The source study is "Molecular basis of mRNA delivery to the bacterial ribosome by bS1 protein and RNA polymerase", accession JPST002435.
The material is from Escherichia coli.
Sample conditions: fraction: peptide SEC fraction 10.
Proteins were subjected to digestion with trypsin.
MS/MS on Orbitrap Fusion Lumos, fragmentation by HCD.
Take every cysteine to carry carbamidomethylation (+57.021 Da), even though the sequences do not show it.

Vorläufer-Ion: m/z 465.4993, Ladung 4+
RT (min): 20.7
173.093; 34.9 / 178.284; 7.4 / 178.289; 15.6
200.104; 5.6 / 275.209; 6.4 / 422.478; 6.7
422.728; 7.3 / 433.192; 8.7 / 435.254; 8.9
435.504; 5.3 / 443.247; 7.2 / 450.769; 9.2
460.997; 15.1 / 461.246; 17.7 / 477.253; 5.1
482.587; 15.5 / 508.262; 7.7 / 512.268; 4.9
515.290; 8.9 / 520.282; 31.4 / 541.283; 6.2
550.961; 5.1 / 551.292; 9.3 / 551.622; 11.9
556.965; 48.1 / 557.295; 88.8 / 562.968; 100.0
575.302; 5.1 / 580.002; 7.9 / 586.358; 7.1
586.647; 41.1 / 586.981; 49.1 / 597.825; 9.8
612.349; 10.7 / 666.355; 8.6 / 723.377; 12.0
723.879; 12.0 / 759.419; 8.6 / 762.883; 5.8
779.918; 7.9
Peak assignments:
| m/z | ion |
|---|---|
| 562.968 | y14+++ |
| 586.981 | y15+++ 13C |
| 586.647 | y15+++ |
| 173.093 | b2 |
| 520.282 | y13+++ |
| 461.246 | p-NH3++++ |
| 482.587 | y12+++ |
| 460.997 | p-H2O++++ |
| 723.879 | y12++ 13C |
| 723.377 | y12++ |
| 612.349 | y5 |
| 597.825 | y10++ |
| 759.419 | y6 |
| 666.355 | y11++ |
| 779.918 | y13++ |
| 422.728 | y14++++ 13C |
| 422.478 | y14++++ |
| 275.209 | y2 |
| 541.283 | y9++ |
| 200.104 | internal-AQ |
| 477.253 | y8++ |
Proposed peptides:
- TAQINHLQGHFAEHKK: firm
Modifications: none | Formula: C82H127N27O23 | Calculated mass: 1857.9598 Da | Error: +4.4 ppm | Bond coverage: 11 of 15 | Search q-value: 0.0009 | Protein's organism: Escherichia coli | Peptide ends: one end was not made by the enzyme | Order not fixed by the main ion series: G9-H10, A12-H14